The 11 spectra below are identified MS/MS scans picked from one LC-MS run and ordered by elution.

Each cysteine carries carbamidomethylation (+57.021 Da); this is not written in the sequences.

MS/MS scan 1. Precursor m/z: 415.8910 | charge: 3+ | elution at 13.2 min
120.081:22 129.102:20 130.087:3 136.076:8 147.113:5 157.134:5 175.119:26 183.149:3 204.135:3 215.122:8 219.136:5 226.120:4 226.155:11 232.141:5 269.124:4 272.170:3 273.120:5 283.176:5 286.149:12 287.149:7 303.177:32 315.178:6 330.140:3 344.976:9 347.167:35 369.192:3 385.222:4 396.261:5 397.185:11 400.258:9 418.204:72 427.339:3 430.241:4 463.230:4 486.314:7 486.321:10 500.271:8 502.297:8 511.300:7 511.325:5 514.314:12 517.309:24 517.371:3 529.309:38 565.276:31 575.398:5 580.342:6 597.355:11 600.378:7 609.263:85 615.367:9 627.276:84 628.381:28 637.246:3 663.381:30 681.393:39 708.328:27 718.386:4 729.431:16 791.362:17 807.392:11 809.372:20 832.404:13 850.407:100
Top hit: LGPKPSTFAGDR, 99%
Error: -0.1 ppm; Protein: peptidylprolyl isomerase (CHLRE_12g534700v5, A0A2K3D521)
Interpreted peaks: 120.081 imm(F) | 175.119 y1 | 273.120 y2-NH3 | 283.176 internal-GPK | 330.140 y3-NH3 | 347.167 y3 | 396.261 b4 | 418.204 y4 | 565.276 y5 | 580.342 b6 | 663.381 b7-H2O | 681.393 b7 | 850.407 y8

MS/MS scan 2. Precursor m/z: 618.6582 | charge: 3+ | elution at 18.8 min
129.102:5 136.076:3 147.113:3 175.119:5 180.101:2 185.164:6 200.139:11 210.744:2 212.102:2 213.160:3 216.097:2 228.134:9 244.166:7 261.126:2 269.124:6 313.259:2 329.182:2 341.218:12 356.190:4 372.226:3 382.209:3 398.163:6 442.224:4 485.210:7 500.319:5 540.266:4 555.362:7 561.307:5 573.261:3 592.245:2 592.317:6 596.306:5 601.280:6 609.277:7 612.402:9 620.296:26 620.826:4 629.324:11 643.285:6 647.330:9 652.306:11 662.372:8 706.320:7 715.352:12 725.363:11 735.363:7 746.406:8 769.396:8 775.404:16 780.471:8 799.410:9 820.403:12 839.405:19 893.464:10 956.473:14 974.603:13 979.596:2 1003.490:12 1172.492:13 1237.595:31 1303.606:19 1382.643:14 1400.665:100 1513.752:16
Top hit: NLILPGGGEGDTTEKGAPK, 99%
Error: -0.2 ppm; Protein: SAM-dependent MTase RsmB/NOP-type domain-containing protein (CHLRE_03g179860v5, A0A2K3DXQ0)
Interpreted peaks: 129.102 y1-H2O | 147.113 y1 | 200.139 a2 | 212.102 internal-PGG | 228.134 b2 | 244.166 y2 | 269.124 internal-PGGG | 341.218 b3 | 372.226 y4 | 500.319 y5 | 652.306 y14^2 | 1303.606 y14 | 1382.643 y15-H2O | 1400.665 y15 | 1513.752 y16

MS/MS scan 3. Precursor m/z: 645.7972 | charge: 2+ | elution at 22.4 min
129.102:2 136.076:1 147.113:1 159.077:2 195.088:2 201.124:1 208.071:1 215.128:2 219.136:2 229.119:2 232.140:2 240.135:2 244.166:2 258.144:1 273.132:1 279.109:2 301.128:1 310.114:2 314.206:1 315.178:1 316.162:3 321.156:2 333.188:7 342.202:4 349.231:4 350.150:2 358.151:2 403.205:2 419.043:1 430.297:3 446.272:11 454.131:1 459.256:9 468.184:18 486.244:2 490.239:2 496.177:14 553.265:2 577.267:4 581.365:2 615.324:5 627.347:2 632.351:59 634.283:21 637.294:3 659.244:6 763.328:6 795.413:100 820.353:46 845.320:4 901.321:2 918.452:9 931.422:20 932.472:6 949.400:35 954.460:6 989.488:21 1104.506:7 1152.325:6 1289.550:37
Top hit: DADGHYWITGR, 99%
Error: +0.7 ppm; Protein: Acetyl-coenzyme A synthetase (CHLRE_07g353450v5, A8JFR9)
Interpreted peaks: 136.076 imm(Y) | 159.077 a2 | 195.088 internal-GH | 232.140 y2 | 273.132 internal-HY-CO | 301.128 internal-HY | 310.114 internal-DGH | 315.178 y3-H2O | 316.162 y3-NH3 | 333.188 y3 | 350.150 internal-YW | 358.151 internal-GHY | 446.272 y4 | 468.184 a5 | 486.244 y8-H2O^2 | 496.177 b5 | 615.324 y5-NH3 | 632.351 y5 | 659.244 b6 | 795.413 y6 | 845.320 b7 | 932.472 y7 | 989.488 y8

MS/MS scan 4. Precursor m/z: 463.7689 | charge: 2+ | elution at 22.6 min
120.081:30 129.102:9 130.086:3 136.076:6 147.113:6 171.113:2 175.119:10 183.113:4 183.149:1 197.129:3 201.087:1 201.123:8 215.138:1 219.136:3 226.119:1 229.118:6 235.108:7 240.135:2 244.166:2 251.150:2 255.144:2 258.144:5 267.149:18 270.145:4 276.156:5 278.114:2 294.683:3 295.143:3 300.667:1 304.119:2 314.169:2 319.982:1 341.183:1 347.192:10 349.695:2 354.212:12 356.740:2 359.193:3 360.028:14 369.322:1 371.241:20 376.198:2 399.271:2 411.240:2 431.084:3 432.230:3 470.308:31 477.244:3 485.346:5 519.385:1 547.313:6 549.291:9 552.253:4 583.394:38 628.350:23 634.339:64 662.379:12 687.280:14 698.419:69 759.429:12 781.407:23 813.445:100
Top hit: IDDIVPVR, 99%
Error: -0.0 ppm; Protein: T-complex protein 1 subunit delta (CHLRE_05g234639v5, A0A2K3DSK9)
Interpreted peaks: 175.119 y1 | 197.129 internal-VP | 201.123 a2 | 229.118 b2 | 354.212 y3-NH3 | 371.241 y3 | 470.308 y4 | 583.394 y5 | 698.419 y6 | 813.445 y7

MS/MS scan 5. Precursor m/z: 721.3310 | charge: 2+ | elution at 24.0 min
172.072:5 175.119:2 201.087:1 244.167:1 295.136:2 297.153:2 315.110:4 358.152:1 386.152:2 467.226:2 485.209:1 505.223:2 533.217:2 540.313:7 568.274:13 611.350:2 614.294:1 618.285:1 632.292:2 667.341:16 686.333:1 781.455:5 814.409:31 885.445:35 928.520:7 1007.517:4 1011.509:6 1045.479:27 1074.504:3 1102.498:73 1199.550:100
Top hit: GNAPGCAFVTYER, 99%
Error: +1.3 ppm
Interpreted peaks: 172.072 b2 | 175.119 y1 | 315.110 internal-PGC | 386.152 internal-APGC | 467.226 y3 | 533.217 internal-PGCAF | 568.274 y4 | 667.341 y5 | 814.409 y6 | 885.445 y7 | 1045.479 y8 | 1102.498 y9 | 1199.550 y10

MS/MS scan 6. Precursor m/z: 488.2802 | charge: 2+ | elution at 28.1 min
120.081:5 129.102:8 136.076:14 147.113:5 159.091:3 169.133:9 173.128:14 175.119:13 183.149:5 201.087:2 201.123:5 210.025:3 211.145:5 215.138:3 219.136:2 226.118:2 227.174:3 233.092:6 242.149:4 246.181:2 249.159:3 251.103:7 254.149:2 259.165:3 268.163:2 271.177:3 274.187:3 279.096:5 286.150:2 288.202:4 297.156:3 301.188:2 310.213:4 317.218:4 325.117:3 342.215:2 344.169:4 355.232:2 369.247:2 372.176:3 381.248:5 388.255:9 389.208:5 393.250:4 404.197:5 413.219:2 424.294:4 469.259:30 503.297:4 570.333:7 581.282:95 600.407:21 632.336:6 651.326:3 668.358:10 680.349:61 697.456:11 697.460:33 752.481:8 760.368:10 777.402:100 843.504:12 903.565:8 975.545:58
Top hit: YDPLVAAVK, 90%
Error: +2.2 ppm; Protein: Methionine aminopeptidase 2 (CHLRE_16g652100v5, A8J9E6)
Interpreted peaks: 129.102 y1-H2O | 136.076 imm(Y) | 147.113 y1 | 246.181 y2 | 251.103 a2 | 279.096 b2 | 317.218 y3 | 388.255 y4 | 600.407 y6 | 697.460 y7 | 975.545 precursor

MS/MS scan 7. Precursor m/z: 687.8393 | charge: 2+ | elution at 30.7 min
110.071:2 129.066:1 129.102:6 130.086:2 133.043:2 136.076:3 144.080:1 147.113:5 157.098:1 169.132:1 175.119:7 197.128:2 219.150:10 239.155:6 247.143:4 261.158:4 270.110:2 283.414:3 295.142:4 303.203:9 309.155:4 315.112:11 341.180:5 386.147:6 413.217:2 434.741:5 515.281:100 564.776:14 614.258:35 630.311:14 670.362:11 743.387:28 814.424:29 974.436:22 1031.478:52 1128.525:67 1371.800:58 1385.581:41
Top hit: FVPGCALDPDGVK, 99%
Error: -0.6 ppm; Protein: Fatty acid photodecarboxylase, chloroplastic (FAP, A8JHB7)
Interpreted peaks: 129.102 y1-H2O | 130.086 y1-NH3 | 133.043 imm(C(cam)) | 147.113 y1 | 157.098 internal-GV | 169.132 internal-VP-CO | 197.128 internal-VP | 219.150 a2 | 247.143 b2 | 270.110 internal-PDG | 303.203 y3 | 315.112 internal-PGC | 386.147 internal-PGCA | 515.281 y5 | 564.776 y11^2 | 614.258 internal-PGCALD | 630.311 y6 | 743.387 y7 | 814.424 y8 | 1031.478 y10 | 1128.525 y11

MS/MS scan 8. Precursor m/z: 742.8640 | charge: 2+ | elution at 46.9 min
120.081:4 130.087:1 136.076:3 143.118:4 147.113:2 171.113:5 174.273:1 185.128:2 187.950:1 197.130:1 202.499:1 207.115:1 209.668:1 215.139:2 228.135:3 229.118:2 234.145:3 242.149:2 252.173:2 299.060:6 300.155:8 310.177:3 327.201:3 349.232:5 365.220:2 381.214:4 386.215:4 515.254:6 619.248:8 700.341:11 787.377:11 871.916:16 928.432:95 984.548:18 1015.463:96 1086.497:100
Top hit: GIEVASPMGGTFYR, 90%
Error: +0.3 ppm; Protein: Biotin carboxyl carrier protein of acetyl-CoA carboxylase (CHLRE_17g715250v5, A8JDA7)
Interpreted peaks: 120.081 imm(F) | 136.076 imm(Y) | 143.118 a2 | 171.113 b2 | 229.118 internal-EV | 300.155 b3 | 381.214 b4-H2O | 700.341 y6 | 928.432 y8 | 1015.463 y9 | 1086.497 y10

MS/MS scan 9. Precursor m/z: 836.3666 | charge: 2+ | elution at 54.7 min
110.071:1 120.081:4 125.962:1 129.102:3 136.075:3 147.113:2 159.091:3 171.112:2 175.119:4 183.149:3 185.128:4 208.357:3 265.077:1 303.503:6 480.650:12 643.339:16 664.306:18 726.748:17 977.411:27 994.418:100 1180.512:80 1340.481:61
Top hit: IAFCWNTDCESLR, 90%
Error: +0.3 ppm; Protein: Uncharacterized protein (CHLRE_07g321400v5, A0A2K3DJ22)
Interpreted peaks: 120.081 imm(F) | 159.091 imm(W) | 175.119 y1 | 185.128 b2 | 664.306 y5 | 977.411 y8-NH3 | 994.418 y8 | 1180.512 y9

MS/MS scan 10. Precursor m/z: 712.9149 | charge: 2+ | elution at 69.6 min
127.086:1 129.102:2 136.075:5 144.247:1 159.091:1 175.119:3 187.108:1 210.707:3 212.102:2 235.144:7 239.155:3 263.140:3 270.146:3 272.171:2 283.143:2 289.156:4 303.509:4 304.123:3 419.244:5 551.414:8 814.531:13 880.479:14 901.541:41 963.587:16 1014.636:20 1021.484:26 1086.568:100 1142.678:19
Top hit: GPGAGALSAGLLTLAR, 90%
Error: +0.4 ppm; Protein: 1-phosphatidylinositol 4-kinase (CHLRE_05g245550v5, A0A2K3DS70)
Interpreted peaks: 127.086 a2 | 175.119 y1 | 212.102 b3 | 283.143 b4 | 814.531 y8 | 901.541 y9 | 1014.636 y10 | 1142.678 y12

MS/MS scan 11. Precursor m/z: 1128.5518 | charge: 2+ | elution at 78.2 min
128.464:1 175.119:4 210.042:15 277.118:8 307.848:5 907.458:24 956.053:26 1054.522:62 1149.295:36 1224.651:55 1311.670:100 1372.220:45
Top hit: FELPDNQTSGIFTASCLVTR, 90%
Error: -0.1 ppm; Protein: FAD-binding FR-type domain-containing protein (CHLRE_11g481126v5, A0A2K3D8R9)
Interpreted peaks: 175.119 y1 | 277.118 b2 | 907.458 y8 | 1054.522 y9 | 1224.651 y11 | 1311.670 y12

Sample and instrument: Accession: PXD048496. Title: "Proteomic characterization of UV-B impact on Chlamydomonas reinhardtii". The analysed material came from Chlamydomonas reinhardtii. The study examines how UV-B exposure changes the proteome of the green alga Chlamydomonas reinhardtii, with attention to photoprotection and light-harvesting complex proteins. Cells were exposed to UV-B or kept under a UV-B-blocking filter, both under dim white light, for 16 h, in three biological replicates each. Sample details: material: cells, membrane-enriched pellet; treatment: UV-B; time: 16 h; medium: High Salt Medium. Digest: trypsin. Instrument | Q Exactive HF.